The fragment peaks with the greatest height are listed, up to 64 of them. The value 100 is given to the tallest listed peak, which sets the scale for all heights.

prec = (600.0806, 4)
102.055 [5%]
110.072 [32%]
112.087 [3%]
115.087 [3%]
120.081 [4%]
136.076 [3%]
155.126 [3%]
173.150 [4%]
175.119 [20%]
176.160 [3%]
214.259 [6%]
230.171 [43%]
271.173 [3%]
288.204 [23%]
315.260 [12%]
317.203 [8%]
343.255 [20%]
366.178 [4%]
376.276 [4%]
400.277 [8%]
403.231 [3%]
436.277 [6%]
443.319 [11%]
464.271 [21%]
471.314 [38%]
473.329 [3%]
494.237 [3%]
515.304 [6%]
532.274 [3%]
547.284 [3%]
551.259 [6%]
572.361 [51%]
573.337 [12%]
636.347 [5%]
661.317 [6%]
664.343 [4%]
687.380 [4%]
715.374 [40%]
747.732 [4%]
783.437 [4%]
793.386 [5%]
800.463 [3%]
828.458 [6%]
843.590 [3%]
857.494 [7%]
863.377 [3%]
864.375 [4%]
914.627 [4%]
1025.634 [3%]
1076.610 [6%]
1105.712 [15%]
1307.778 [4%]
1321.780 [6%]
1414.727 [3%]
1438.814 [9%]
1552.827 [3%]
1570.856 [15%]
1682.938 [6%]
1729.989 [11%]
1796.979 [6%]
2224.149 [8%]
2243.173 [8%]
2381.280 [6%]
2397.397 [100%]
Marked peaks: 175.119 = y1; 1105.712 = y5; 1307.778 = y7; 1438.814 = y8; 1682.938 = y10; 1796.979 = y11; 317.203 = b1; 464.271 = b2; 715.374 = b4; 828.458 = b5; 1552.827 = y9-NH3; 436.277 = a2; 573.337 = a3; 687.380 = a4; 800.463 = a5; 102.055 = imm E; 110.072 = imm H; 112.087 = imm R-NH3; 120.081 = imm F; 230.171 = intact tag
First choice: [TMT6plex]-SFHNLMMSDK[TMT6plex]K[TMT6plex]SER
P(correct): 99%
Elemental formula: C95[13C]12H176N25[15N]3O29S2
Calculated monoisotopic mass: 2396.2913 Da
Mass error: +0.8 ppm
Bond coverage: 9 of 13
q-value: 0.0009
Protein: Inositol 1,4,5-trisphosphate-gated calcium channel ITPR3 (ITPR3, Q14573)
Neutral mass: 2396.293 Da
Stretches of unproven order: S8-D9, K10-E13

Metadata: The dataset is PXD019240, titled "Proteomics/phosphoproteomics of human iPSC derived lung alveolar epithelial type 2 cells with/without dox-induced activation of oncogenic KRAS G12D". Origin (species): Homo sapiens. The sample: strain: iPSC line with NKX2-1 GFP and SFTPC tdTomato reporters; material: iPSC-derived alveolar epithelial type 2 cells; genotype: doxycycline-inducible KRAS G12D in AAVS1; extract: whole proteome; tmt mix: doxycycline vs vehicle. The protein sample was treated with trypsin for digestion. Acquisition instrument: Q Exactive HF-X. Fragments with a clear isotope pattern were recalculated as singly charged ions.